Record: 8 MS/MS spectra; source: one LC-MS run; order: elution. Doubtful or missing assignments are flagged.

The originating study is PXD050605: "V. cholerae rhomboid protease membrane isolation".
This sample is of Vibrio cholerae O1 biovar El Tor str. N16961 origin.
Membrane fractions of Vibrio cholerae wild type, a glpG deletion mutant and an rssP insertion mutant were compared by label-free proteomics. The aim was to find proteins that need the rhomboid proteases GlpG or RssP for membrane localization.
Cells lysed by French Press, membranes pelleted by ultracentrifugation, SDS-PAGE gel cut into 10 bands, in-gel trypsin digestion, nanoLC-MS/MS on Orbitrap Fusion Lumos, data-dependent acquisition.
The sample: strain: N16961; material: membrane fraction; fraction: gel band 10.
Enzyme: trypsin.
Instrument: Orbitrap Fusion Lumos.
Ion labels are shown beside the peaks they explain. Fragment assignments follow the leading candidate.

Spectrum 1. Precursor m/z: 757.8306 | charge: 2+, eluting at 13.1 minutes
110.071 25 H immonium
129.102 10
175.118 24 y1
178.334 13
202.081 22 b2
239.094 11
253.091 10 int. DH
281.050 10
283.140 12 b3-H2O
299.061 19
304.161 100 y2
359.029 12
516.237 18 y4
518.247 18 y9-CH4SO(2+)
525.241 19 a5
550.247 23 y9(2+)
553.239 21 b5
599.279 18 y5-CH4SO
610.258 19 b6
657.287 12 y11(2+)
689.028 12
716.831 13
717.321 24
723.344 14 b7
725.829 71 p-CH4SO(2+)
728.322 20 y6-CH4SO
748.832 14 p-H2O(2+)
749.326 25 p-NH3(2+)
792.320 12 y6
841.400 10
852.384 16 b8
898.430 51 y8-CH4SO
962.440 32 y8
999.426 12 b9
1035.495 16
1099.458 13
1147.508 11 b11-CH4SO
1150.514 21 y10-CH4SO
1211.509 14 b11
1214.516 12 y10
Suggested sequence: NSVDHGIEM[+15.9949]PDER
Estimated confidence: 0.99
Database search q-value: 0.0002
Order not shown by the fragments: N1-S2, P10-D11

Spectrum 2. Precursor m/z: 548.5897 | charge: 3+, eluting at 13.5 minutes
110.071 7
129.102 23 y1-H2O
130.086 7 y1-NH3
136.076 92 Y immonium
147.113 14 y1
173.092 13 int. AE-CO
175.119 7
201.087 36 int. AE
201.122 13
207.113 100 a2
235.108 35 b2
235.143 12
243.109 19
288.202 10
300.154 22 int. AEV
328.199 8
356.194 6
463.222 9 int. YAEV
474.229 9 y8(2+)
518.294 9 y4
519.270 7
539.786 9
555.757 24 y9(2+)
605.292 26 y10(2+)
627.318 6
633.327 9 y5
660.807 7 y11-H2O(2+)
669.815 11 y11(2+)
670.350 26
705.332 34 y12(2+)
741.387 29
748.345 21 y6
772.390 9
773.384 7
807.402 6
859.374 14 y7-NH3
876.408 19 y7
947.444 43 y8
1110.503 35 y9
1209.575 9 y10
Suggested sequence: AYAEVYAQDDNKEK
Estimated confidence: 0.99
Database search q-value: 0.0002
Order not shown by the fragments: A1-Y2, N11-E13
Further peaks fit a co-eluting peptide: AGNLAGLESHK, 2+, precursor 548.79. Ions: 243.109 is b3, 356.194 is b4, 670.350 is y6, 741.387 is y7

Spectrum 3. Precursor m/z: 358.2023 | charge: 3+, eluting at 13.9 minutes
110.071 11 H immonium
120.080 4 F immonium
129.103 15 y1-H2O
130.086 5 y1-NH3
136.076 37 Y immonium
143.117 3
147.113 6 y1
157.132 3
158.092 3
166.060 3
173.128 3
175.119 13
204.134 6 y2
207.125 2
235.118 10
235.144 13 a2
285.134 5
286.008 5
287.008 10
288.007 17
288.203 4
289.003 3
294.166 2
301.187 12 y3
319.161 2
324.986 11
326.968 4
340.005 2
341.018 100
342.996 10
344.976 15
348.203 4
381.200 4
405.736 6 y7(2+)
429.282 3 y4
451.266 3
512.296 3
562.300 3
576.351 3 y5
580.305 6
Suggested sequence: YVPHFKPGK
Estimated confidence: 0.99
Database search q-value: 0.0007
Order not shown by the fragments: Y1-V2, P3-H4

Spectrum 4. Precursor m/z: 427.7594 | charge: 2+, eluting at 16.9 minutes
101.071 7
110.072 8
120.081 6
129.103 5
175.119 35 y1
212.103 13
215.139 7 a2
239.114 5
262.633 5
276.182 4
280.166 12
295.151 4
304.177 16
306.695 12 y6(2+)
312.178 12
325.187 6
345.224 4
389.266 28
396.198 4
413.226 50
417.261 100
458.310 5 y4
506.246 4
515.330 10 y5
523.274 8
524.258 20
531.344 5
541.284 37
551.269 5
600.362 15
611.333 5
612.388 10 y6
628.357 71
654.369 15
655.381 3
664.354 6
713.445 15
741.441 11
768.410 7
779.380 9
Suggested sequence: ELPGAVIR
Estimated confidence: 0.90
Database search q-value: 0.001
Order not shown by the fragments: E1-L2, A5-I7
Further peaks fit a co-eluting peptide: RFLPNLQTHR, 3+, precursor 427.91. Ions: 304.177 is b2, 312.178 is y2, 413.226 is y3, 417.261 is b3, 541.284 is y4, 628.357 is b5, 654.369 is y5, 741.441 is b6, 768.410 is y6

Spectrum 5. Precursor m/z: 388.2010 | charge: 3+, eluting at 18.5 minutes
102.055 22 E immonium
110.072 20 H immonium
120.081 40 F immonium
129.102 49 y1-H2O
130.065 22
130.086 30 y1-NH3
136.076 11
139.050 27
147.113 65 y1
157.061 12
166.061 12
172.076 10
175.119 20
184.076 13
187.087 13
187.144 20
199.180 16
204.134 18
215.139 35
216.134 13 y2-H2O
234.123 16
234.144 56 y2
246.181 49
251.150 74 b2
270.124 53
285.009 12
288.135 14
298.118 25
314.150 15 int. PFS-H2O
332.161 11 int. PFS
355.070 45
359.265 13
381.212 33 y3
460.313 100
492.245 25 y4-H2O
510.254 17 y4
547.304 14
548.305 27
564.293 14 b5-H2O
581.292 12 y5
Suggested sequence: LHPFSAEFSK
Estimated confidence: 0.99
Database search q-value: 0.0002
Order not shown by the fragments: L1-H2, P3-S5

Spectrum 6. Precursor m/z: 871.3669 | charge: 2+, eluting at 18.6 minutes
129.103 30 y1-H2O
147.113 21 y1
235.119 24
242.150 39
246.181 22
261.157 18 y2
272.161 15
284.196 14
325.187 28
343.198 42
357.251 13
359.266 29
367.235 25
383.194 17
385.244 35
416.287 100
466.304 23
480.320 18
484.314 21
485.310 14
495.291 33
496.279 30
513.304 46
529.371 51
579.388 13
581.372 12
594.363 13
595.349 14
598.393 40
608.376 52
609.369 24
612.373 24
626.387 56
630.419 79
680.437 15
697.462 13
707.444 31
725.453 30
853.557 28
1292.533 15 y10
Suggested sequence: GGTPHFDYVC[+57.0215]SEMNK
Estimated confidence: 0.60

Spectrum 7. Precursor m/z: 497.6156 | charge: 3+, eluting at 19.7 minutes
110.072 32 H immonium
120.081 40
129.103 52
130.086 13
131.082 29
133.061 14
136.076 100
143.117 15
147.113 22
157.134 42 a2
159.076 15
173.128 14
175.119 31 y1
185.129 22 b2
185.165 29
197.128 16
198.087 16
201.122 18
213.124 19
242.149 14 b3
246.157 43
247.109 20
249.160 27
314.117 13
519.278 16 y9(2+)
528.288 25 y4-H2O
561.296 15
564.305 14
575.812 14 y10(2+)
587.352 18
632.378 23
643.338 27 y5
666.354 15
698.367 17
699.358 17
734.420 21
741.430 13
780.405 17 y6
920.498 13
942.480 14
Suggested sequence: AIGVIGTVHPELER
Estimated confidence: 0.99
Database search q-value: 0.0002
Order not shown by the fragments: A1-I2, G6-V8, P10-E13

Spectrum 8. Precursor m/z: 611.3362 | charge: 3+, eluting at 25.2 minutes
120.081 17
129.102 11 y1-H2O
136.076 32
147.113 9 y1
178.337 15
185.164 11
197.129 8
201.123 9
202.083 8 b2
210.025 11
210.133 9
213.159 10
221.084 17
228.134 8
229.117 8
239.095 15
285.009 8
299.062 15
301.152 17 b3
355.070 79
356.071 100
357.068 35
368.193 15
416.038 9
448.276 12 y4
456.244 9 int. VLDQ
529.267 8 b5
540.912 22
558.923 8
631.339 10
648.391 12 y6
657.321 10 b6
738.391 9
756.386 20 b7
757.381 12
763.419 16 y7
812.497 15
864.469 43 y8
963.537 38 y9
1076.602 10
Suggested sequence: NSVLDQVIVTDSITLSK
Estimated confidence: 0.99
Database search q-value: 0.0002
Order not shown by the fragments: N1-S2, L4-D5, S12-I13, T14-S16